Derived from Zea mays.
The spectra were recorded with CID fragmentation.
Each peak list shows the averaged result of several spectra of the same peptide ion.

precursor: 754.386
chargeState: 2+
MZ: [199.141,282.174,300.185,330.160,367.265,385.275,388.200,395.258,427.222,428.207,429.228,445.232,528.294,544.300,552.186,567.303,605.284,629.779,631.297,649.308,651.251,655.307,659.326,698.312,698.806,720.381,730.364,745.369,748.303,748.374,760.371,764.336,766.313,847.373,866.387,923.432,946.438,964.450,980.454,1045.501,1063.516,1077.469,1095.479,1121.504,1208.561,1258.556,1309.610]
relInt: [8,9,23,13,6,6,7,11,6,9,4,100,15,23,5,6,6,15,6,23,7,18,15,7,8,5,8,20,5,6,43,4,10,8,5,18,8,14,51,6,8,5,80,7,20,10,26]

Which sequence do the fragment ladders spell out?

Precursor neutral mass is 1506.757 Da (m/z 754.386, charge state 2+).

y ions, from the C-terminus, starting at water plus a proton (19.018):
y 445.232: +426.214 = a gap (residues unknown)
y 544.300: +99.068 = V
y 659.326: +115.026 = D
y 760.371: +101.045 = T
y 923.432: +163.061 = Y
y 980.454: +57.022 = G
y 1095.479: +115.025 = D
y 1208.561: +113.082 = L/I
y 1309.610: +101.049 = T
Intact peptide (MH+) less the final y ion: 198.15 = a mass that would fit V + V

Take a proton (1.007) as the start and read the b series from the N-terminus:
b2 199.141: +198.134 = a mass that would fit V + V
b3 300.185: +101.044 = T
b5 528.294: +228.109 = tentatively D + L/I, or E + V, or M + P, order unknown
b7 748.374: +220.080 = tentatively G + Y, order unknown
b9 964.450: +216.076 = tentatively C + L/I, or D + T, or E + S, order unknown
b10 1063.516: +99.066 = V
MH+ minus water minus the last b ion: 426.24 = a gap (residues unknown)

What the steps support is [gap 198.134]TLDGYTDV[gap 426.214]; they leave the rest open. Leu and Ile weigh the same, so both are written L.

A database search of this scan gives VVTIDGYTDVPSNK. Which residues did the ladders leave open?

- VV: calculated 198.137, observed 198.134
- PSNK: calculated 426.223, observed 426.214
Calculated mass 1506.757 Da; observed 1506.757 Da.

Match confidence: firm, 99%
Matched peaks:
199.14 → b2
282.17 → b3-H2O
300.19 → b3
330.16 → int(TID)
395.26 → b4-H2O
427.22 → y4-H2O
428.21 → y4-NH3
429.23 → int(VTID)
445.23 → y4
528.29 → b5
544.30 → y5
567.30 → b6-H2O
655.31 → y12²⁺
659.33 → y6
720.38 → a7
730.36 → b7-H2O
745.37 → precursor-H2O²⁺
748.37 → b7
760.37 → y7
923.43 → y8
946.44 → b9-H2O
964.45 → b9
980.45 → y9
1045.50 → b10-H2O
1063.52 → b10
1077.47 → y10-H2O
1095.48 → y10
1208.56 → y11
1309.61 → y12